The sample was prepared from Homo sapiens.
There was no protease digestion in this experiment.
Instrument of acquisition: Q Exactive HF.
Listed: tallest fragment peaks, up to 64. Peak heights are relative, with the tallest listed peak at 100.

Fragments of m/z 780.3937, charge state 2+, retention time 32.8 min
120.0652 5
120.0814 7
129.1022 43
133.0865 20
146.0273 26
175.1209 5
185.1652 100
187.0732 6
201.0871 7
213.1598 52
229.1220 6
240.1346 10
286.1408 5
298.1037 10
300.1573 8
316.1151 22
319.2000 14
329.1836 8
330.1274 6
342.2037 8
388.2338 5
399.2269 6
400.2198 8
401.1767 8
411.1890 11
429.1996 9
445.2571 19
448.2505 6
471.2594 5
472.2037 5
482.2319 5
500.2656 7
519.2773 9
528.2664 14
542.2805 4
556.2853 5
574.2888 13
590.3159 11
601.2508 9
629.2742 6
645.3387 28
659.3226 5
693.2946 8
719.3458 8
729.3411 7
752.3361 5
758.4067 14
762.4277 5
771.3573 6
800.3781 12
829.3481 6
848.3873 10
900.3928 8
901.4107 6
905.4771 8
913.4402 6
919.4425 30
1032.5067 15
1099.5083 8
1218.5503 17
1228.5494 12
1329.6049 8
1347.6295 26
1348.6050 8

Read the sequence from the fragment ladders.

From precursor m/z 780.3937 and charge 2+, the neutral mass comes to 1558.773 Da.

Here is the y series, read from the C-terminus and starting from water plus a proton (19.018):
y1 120.0652: +101.0474 = T
y3 319.2000: +199.1348 = a gap that fits A + K (order open)
y4 448.2505: +129.0505 = E
y5 519.2773: +71.0268 = A
y6 590.3159: +71.0386 = A
y7 719.3458: +129.0299 = E
y8 848.3873: +129.0415 = E
y9 919.4425: +71.0552 = A
y10 1032.5067: +113.0642 = L/I
y(n) 1347.6295: +315.1228 = a gap that fits E + W (order open)
Between the last y ion and the whole peptide (MH+): 212.15 = a gap that fits L/I + V (order open)

Beginning at a proton (1.007), read the b ions from the N-terminus:
b2 213.1598: +212.1525 = a gap that fits L/I + V (order open)
b3 342.2037: +129.0439 = E
b4 399.2269: +57.0232 = G
b5 528.2664: +129.0395 = E

What the steps support is [gap 212.1525]EGELAEEAAE[gap 199.1348]T; they leave the rest open. Each L may be isoleucine.

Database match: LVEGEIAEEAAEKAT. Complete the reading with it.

212.1525 Da is LV, whose residues add up to 212.152.
199.1348 Da is KA, whose residues add up to 199.132.
The whole peptide comes to 1558.773 Da, against 1558.773 measured.

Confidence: near certain, 99%
Fragment annotation:
120.07	y1
319.20	y3
448.25	y4
519.28	y5
590.32	y6
719.35	y7
848.39	y8
919.44	y9
1032.51	y10
1218.55	y12
1347.63	y13
213.16	b2
342.20	b3
399.23	b4
528.27	b5
901.41	y9-H2O
1329.60	y13-H2O
185.17	a2
500.27	a5
187.07	internal EG
201.09	internal AE
229.12	internal VE
286.14	internal VEG
298.10	internal EGE-H2O
300.16	internal GEI
316.12	internal EGE
329.18	internal AEK
330.13	internal AEE
400.22	internal AAEK
429.20	internal EGEI